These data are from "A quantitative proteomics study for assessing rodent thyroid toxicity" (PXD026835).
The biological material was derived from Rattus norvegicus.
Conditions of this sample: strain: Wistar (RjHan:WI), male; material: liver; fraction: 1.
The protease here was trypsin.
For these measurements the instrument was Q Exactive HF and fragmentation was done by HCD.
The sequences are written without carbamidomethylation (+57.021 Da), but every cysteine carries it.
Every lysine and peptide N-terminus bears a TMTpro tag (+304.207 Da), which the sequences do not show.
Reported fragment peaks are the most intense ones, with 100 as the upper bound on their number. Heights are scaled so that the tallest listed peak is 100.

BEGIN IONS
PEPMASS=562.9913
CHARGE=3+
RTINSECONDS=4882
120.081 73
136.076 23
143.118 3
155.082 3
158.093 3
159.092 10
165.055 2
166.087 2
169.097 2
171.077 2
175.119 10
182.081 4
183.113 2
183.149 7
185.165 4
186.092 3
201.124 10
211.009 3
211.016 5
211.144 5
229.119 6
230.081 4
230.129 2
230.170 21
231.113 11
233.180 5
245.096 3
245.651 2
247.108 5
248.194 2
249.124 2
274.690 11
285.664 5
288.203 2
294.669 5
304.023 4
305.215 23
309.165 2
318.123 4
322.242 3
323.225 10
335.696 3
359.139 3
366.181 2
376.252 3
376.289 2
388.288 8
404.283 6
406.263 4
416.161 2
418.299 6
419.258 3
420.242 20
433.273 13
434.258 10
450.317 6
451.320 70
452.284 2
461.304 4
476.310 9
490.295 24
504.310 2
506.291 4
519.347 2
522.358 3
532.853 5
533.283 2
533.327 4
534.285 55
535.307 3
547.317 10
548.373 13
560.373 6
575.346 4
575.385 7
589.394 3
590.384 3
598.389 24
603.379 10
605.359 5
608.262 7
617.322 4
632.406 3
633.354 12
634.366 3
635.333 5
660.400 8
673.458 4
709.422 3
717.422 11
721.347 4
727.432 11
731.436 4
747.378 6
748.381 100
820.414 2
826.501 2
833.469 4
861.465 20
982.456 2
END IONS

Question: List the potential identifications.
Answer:
* DNVDLVEFK	near certain

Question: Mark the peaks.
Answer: imm(F) at 120.081, int. DL-CO at 201.124, int. DL at 229.119, whole tag at 305.215, b1+ at 420.242, y1+ at 451.320, a2+ at 506.291, b2+ at 534.285, y2+ at 598.389, a3+ at 605.359, b3+ at 633.354, y8++ at 634.366, y3-H2O+ at 709.422, y3+ at 727.432, b4+ at 748.381, y4+ at 826.501, a5+ at 833.469, b5+ at 861.465

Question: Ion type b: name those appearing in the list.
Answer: b1, b2, b3, b4 and b5.

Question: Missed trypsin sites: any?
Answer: None present.

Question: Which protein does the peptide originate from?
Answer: Arylamine N-acetyltransferase 1 (Nat1, P50297), residues 248 to 256; number of other genes with the same peptide: 1.